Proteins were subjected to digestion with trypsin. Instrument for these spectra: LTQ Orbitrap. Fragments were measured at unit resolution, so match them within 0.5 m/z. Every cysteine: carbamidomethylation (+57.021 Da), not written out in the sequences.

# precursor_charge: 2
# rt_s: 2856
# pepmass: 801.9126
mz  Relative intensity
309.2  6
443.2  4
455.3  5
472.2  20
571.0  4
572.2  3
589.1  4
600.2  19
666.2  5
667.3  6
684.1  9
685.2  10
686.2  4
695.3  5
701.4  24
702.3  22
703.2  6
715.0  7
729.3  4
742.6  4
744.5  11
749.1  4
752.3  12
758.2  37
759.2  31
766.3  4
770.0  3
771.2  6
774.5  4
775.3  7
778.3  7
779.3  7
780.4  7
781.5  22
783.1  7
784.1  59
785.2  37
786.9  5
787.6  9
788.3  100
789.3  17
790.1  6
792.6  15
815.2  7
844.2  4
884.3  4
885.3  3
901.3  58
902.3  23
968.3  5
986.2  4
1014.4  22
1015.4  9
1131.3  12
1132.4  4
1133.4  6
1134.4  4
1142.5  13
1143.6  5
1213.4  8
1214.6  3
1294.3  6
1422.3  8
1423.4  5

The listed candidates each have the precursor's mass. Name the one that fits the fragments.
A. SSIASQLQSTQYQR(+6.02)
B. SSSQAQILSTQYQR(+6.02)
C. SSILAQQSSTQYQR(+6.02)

Best fit: B

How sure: very high, 99%
Ions assigned:
309.2 → y2
443.2 → b5-18
455.3 → y3-17
472.2 → y3
589.1 → b6
600.2 → y4
684.1 → b7-18 or y5-17
685.2 → b7-17
686.2 → b7-17 M+1
701.4 → y5
715.0 → y12^2
758.2 → y13^2
771.2 → y6-17
788.3 → y6
789.3 → y6 M+1
792.6 → parent-18^2
815.2 → b8
901.3 → y7
1014.4 → y8
1015.4 → y8 M+1
1131.3 → b11
1132.4 → b11 M+1
1142.5 → y9
1143.6 → y9 M+1
1213.4 → y10
1214.6 → y10 M+1
1294.3 → b12